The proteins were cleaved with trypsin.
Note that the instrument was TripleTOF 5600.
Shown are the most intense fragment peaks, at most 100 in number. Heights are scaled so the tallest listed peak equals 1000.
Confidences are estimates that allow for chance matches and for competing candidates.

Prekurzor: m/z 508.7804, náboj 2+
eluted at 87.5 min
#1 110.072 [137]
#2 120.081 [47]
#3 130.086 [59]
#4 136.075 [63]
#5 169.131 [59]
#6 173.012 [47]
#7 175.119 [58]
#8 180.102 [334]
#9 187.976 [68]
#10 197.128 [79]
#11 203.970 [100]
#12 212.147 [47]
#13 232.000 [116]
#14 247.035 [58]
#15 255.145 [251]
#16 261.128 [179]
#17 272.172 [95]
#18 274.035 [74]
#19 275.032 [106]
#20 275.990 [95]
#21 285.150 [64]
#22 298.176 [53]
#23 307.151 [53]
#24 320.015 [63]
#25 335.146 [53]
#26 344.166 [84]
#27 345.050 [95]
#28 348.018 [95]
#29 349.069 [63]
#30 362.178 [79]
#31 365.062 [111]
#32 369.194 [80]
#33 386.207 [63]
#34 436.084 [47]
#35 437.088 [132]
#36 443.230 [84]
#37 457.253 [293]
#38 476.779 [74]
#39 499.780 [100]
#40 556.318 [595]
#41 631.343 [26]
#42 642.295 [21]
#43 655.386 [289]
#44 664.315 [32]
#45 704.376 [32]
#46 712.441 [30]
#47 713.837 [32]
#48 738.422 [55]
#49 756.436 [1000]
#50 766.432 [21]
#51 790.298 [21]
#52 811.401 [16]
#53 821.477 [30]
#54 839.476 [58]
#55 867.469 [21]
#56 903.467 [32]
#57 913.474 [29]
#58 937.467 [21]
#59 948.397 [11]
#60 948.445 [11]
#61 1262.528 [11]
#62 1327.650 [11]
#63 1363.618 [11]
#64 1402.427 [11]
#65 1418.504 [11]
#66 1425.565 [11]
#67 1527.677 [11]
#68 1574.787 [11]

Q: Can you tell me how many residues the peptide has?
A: Residues: 9.

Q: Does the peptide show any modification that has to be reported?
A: Yes. Modification entry: oxidation on M2.

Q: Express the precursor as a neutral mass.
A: Take the m/z, subtract 1.00728, multiply what remains by 2, and you get 1015.546 Da.

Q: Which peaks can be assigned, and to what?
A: 756.436 -> y7; 556.318 -> y5; 457.253 -> y4; 655.386 -> y6; 255.145 -> y2-NH3; 261.128 -> b2; 499.780 -> parent-H2O^2; 272.172 -> y2; 344.166 -> b3-H2O; 443.230 -> b4-H2O; 369.194 -> y3-NH3; 197.128 -> b2-CH4SO; 362.178 -> b3; 476.779 -> parent-CH4SO^2; 386.207 -> y3; 175.119 -> y1; 839.476 -> y8-CH4SO; 738.422 -> y7-H2O; 298.176 -> b3-CH4SO; 903.467 -> y8; 631.343 -> b6

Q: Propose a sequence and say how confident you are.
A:
1) LM(+15.99)TVVANPR (99%)

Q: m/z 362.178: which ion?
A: m/z 362.178 = b3; the first 3 residues (LMT), charge 1+.

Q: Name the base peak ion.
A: m/z: 756.436 | Ion: y7 | Description: the last 7 residues (TVVANPR), charge 1+

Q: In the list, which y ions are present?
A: y1, y2, y3, y4, y5, y6, y7 and y8.